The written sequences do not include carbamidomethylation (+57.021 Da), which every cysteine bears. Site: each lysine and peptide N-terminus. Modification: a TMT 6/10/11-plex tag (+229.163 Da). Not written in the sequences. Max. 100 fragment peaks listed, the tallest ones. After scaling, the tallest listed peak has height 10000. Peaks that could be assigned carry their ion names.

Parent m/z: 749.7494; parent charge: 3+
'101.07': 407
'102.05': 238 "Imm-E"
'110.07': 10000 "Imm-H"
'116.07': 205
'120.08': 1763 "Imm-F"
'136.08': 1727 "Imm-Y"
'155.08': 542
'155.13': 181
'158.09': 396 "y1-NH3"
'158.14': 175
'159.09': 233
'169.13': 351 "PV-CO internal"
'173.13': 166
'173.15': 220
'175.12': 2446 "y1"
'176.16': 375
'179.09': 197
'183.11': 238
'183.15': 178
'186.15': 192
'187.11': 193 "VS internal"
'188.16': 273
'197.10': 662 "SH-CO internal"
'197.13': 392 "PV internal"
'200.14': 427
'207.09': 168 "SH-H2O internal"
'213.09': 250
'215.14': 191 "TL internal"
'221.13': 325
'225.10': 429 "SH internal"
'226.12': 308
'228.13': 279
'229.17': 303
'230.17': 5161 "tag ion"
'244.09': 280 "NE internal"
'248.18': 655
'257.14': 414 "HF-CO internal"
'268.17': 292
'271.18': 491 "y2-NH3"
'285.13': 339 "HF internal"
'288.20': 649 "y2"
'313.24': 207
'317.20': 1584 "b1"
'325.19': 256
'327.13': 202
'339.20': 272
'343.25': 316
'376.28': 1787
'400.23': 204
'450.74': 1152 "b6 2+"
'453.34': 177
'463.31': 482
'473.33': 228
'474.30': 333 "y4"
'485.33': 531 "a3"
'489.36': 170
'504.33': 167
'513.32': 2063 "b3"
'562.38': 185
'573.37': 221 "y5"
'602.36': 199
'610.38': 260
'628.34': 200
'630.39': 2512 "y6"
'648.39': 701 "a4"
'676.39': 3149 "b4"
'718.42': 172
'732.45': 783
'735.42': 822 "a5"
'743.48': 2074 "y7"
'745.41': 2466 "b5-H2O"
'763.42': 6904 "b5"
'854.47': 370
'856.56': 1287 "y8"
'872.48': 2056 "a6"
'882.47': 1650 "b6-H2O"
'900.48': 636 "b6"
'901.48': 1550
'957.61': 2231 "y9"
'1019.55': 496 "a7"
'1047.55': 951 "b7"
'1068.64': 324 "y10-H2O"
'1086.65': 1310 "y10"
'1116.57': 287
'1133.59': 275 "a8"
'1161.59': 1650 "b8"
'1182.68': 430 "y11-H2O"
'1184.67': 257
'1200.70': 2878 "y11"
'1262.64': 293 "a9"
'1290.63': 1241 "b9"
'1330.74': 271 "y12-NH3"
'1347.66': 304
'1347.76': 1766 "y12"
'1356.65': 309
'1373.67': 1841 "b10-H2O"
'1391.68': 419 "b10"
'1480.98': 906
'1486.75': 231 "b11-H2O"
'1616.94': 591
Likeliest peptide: SPVYSHFNETLLGVSVIR (0.99)
Mods: only the fixed ones | Molecular formula: C100[13C]4H164N25[15N]O29 | Calculated monoisotopic mass: 2246.2262 Da | Error: +0.1 ppm | Bond coverage: 15 of 17 | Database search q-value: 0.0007 | From protein: Multidrug resistance-associated protein 1 (ABCC1, P33527) | Location: 1149-1166 | Species: Homo sapiens

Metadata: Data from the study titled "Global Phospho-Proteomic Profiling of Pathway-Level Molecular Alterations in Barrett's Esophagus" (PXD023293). Organism of origin: Homo sapiens. Sample conditions: material: esophageal biopsy; multiplexed: Barrett's esophagus, paired adjacent normal and non-Barrett's control biopsies. Protease: trypsin. Data acquired on Q Exactive HF-X. Fragment m/z values are singly charged equivalents where a charge could be assigned, and as recorded otherwise.